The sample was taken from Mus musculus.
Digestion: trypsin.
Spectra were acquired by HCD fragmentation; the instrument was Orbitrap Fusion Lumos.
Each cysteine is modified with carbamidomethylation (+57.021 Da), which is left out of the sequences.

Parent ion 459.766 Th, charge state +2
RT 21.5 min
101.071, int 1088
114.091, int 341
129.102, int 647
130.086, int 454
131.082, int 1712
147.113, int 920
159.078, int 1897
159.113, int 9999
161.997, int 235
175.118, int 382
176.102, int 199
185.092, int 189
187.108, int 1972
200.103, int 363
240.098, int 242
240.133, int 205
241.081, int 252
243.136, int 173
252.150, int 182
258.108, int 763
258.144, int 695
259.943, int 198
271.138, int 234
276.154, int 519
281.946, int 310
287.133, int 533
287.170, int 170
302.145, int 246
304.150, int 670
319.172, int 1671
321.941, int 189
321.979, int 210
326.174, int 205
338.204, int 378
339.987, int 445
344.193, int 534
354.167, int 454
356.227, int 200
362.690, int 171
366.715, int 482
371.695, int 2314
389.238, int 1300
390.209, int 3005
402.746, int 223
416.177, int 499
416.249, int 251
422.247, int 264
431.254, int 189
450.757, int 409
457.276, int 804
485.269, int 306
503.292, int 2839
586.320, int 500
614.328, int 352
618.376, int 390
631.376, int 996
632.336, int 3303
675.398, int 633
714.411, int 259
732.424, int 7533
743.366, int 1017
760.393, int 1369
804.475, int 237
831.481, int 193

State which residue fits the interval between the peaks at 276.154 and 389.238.
It works out to 113.084, which fits leucine or isoleucine (L/I) (residue mass 113.084).

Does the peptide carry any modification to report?
Yes, as follows: a diglycine remnant of ubiquitin on K4.

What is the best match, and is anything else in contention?
#1 SVTK(gg)LEK, almost certain

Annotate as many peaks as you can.
y1-H2O: 129.102
y1-NH3: 130.086
y1: 147.113
a2: 159.113
b2: 187.108
y2-H2O: 258.144
y2: 276.154
internal TK(gg): 344.193
internal K(gg)L: 356.227
y5²⁺: 366.715
y3: 389.238
y6²⁺: 416.249
prec-H2O²⁺: 450.757
internal TK(gg)L: 457.276
internal K(gg)LE: 485.269
internal TK(gg)LE: 586.320
y4: 631.376
y5-H2O: 714.411
y5: 732.424

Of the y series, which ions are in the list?
y1, y2, y3, y4, y5 and y6.

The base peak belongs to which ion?
The signal at m/z 159.113 corresponds to a2, namely the first 2 residues (SV), charge 1+, minus CO.